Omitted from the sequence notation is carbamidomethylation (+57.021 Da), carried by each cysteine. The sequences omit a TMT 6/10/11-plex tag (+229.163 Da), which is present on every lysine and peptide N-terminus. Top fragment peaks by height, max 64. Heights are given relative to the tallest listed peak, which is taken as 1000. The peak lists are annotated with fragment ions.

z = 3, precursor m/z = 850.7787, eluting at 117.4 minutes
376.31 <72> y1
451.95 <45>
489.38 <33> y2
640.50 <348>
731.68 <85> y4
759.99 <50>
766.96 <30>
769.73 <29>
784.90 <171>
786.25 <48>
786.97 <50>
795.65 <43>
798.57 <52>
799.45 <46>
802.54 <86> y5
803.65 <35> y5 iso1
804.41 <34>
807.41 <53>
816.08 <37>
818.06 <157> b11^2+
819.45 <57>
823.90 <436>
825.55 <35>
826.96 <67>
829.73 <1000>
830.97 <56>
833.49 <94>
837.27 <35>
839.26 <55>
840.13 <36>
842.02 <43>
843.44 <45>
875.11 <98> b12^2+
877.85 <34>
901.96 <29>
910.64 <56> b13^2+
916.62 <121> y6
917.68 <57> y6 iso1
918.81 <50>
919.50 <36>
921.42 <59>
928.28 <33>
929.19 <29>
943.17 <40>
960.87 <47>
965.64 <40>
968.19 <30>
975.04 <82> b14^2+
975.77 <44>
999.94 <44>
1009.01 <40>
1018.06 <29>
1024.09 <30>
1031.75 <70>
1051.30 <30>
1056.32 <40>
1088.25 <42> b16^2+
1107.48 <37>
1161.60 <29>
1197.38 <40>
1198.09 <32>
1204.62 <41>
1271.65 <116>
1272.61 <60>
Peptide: LAFSCIWEM[+15.9949]NHNAEILK (very strong)
Mods: oxidation on M9
Formula: C109[13C]8H182N26[15N]2O31S2
Matched intensity: 18%
Bond coverage: 6 of 16
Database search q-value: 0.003
Species: Homo sapiens
Observed mass: 2549.314 Da
Order not shown by the fragments: L1-H11

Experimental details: Derived from Homo sapiens. Conditions of this sample: fraction: 2. The protease here was trypsin. Mass spectrometer: Orbitrap Fusion Lumos. Fragmentation method: CID. The fragment scans are low resolution (about ±0.5 m/z).